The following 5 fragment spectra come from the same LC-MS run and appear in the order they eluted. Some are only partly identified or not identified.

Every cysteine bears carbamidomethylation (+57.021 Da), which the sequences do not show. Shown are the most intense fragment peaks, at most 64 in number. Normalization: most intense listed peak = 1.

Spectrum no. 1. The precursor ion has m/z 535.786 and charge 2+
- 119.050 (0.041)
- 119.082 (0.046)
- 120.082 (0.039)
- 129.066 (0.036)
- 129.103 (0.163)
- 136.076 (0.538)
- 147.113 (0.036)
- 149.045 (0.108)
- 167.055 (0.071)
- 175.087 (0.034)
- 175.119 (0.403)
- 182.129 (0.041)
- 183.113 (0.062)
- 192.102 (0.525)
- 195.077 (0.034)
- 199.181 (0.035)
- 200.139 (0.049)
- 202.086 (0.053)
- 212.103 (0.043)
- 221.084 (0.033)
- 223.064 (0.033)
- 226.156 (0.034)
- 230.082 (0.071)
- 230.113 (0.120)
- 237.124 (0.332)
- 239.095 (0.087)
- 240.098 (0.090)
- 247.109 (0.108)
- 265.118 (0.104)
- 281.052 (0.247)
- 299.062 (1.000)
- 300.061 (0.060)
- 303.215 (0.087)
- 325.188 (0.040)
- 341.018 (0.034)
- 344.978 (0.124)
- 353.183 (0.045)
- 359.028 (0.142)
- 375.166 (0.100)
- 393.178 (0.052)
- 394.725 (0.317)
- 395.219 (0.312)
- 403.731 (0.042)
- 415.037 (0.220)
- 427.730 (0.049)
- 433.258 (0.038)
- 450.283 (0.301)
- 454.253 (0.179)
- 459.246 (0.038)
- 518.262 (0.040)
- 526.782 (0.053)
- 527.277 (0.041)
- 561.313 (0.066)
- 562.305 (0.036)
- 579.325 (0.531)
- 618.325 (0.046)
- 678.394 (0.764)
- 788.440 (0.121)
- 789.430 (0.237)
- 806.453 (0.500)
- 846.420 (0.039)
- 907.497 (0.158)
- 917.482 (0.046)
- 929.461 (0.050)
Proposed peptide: YTQVEFKR
Match probability: 0.99
Could also be: n/a
From protein: Large ribosomal subunit protein mL40 (MRPL40, Q9NQ50) | Organism: Homo sapiens
Peak labels:
120.082 → Imm-F
136.076 → Imm-Y
175.119 → y1
212.103 → TQ-H2O internal
230.113 → TQ internal
237.124 → a2
247.109 → b2-H2O
265.118 → b2
303.215 → y2
375.166 → b3-H2O
393.178 → b3
394.725 → y6-H2O 2+
395.219 → y6-NH3 2+
403.731 → y6 2+
433.258 → y3-NH3
450.283 → y3
454.253 → y7 2+
526.782 → precursor-H2O 2+
527.277 → precursor-NH3 2+
561.313 → y4-H2O
579.325 → y4
678.394 → y5
788.440 → y6-H2O
789.430 → y6-NH3
806.453 → y6
907.497 → y7

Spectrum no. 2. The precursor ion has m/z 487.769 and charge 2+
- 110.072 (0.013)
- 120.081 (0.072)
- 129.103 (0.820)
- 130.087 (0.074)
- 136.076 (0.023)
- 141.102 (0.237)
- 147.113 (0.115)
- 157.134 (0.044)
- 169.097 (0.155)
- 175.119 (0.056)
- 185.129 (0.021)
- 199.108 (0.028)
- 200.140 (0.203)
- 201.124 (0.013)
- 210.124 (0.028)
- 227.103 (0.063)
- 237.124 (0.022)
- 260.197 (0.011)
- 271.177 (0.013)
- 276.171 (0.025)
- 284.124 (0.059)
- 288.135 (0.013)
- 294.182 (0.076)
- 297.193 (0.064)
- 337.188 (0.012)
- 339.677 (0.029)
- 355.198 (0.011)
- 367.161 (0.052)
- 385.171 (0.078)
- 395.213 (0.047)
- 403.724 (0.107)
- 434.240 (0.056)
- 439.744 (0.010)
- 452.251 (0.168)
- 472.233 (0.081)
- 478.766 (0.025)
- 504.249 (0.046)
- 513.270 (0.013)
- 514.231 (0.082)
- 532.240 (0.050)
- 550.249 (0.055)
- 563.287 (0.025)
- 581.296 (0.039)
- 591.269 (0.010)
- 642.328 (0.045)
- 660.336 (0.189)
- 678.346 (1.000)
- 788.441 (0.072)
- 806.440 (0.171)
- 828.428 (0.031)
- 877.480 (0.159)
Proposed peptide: PAKPEGTFK
Match probability: 0.99
Could also be: n/a
From protein: Large ribosomal subunit protein bL27m (MRPL27, Q9P0M9) | Organism: Homo sapiens
Peak labels:
120.081 → Imm-F
129.103 → y1-H2O
130.087 → y1-NH3
141.102 → a2
147.113 → y1
169.097 → b2
199.108 → PE-CO internal
200.140 → AK internal
227.103 → PE internal
276.171 → y2-H2O
284.124 → PEG internal
294.182 → y2
297.193 → b3
337.188 → KPE-H2O internal
339.677 → y6 2+
355.198 → KPE internal
385.171 → PEGT internal
395.213 → y7-NH3 2+
403.724 → y7 2+
434.240 → y4-H2O
452.251 → y4
478.766 → precursor-H2O 2+
532.240 → PEGTF internal
563.287 → b6-NH3
581.296 → y5
660.336 → y6-H2O
678.346 → y6
806.440 → y7
828.428 → b8
877.480 → y8

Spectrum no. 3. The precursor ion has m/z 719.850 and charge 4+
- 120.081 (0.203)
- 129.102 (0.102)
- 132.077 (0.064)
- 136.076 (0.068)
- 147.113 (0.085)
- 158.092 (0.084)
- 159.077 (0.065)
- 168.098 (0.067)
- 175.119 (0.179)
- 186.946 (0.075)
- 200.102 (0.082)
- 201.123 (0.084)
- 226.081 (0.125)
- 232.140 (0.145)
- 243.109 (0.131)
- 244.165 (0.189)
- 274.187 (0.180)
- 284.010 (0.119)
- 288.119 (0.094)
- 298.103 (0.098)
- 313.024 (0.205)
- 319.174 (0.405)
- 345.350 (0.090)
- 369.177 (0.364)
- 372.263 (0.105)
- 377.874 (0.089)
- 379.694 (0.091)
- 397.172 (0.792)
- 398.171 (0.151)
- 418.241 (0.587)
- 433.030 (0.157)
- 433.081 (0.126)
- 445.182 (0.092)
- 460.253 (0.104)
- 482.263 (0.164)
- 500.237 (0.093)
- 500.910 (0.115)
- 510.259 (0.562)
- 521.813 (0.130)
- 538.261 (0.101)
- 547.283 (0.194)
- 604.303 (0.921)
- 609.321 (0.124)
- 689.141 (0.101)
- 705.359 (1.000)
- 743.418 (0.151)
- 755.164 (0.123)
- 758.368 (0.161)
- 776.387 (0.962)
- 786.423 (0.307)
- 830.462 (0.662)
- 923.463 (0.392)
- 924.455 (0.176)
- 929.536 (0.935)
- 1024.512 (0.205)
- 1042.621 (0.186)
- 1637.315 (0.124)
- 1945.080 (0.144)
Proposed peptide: CNPN(+0.98)GVGPWKLRCLAQTFATGEVSGR
Match probability: 0.55
Could also be: CN(+0.98)PNGVGPWKLRCLAQTFATGEVSGR, probability 0.20; CNPNGVGPWKLRCLAQ(+0.98)TFATGEVSGR, probability 0.10
Localization is not certain.
From protein: Phenylethanolamine N-methyltransferase (PNMT, P11086) | Organism: Homo sapiens
Peak labels for the first candidate:
120.081 → Imm-F
158.092 → y1-NH3
159.077 → TG internal
175.119 → y1
200.102 → AQ internal
232.140 → y2
288.119 → TGE internal
319.174 → y3
369.177 → PN(+0.98)GV internal
379.694 → y8-H2O 2+
418.241 → y4
547.283 → y5
604.303 → y6
705.359 → y7
758.368 → b20 3+
776.387 → y8
923.463 → y9
1024.512 → y10

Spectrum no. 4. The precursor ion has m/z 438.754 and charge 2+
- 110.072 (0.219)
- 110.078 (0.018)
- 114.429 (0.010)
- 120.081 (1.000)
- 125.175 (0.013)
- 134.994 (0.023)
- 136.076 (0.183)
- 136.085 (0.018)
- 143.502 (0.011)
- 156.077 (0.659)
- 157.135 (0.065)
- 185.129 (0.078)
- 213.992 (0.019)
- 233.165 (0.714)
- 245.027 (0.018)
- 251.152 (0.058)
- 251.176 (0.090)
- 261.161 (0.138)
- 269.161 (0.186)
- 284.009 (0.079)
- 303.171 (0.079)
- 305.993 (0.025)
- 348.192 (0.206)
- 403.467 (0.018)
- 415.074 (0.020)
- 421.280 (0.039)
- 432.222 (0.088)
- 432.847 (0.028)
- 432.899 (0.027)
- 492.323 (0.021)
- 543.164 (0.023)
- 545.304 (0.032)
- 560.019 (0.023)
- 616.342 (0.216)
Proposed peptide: FLALYLH
Match probability: 0.98
Could also be: n/a
From protein: Large ribosomal subunit protein mL37 (MRPL37, Q9BZE1) | Organism: Homo sapiens
Peak labels:
110.072 → Imm-H
120.081 → Imm-F
136.076 → Imm-Y
156.077 → y1
157.135 → LA-CO internal
185.129 → LA internal
233.165 → a2
251.152 → y2-H2O
261.161 → b2
269.161 → y2
348.192 → ALY internal
432.222 → y3
545.304 → y4
616.342 → y5

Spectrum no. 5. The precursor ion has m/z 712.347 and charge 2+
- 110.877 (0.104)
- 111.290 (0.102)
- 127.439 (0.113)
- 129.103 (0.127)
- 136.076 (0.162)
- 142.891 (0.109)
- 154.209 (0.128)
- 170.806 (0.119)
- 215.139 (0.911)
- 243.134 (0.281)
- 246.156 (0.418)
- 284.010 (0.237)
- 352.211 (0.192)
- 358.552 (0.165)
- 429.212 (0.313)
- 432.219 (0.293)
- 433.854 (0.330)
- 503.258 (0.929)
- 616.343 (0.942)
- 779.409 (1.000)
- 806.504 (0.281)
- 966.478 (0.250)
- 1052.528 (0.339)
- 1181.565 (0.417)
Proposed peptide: LEESWYLAGEAR
Match probability: 0.99
Could also be: n/a
From protein: Phenylethanolamine N-methyltransferase (PNMT, P11086) | Organism: Homo sapiens
Peak labels:
136.076 → Imm-Y
215.139 → a2
243.134 → b2
246.156 → y2
432.219 → y4
503.258 → y5
616.343 → y6
779.409 → y7
1052.528 → y9
1181.565 → y10

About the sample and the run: Taxonomy: Homo sapiens. Spectra were acquired by HCD fragmentation.